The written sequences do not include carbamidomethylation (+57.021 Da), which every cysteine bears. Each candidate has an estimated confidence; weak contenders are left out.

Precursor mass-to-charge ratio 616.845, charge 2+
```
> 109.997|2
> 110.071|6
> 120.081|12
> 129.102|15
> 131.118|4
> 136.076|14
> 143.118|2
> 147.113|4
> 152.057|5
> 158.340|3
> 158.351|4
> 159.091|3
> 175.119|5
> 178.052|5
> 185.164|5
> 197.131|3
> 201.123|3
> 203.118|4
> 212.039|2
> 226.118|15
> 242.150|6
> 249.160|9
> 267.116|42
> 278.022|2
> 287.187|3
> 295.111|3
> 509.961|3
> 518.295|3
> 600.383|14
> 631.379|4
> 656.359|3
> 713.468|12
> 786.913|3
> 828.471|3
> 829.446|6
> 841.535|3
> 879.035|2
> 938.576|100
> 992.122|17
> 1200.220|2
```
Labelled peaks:
938.576  y8
267.116  a2
226.118  int. PQ
600.383  y5
713.468  y6
120.081  imm. F
242.150  int. QI
175.119  y1
295.111  b2
First choice: M(ox)FPQILVNVR
Assignment confidence: 99%
Modified residues: oxidation on M1 | Chemical formula: C56H93N15O14S | Explained intensity: 59% | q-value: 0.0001 | Observed mass: 1231.675 Da | Residues the ladder does not order: M1-F2, P3-Q4, L6-V9

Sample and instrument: Taxon: Escherichia coli. Digested with trypsin. Note that the instrument was Q Exactive Plus. Fragment peaks have been charge-reduced to 1+ wherever their charge could be determined.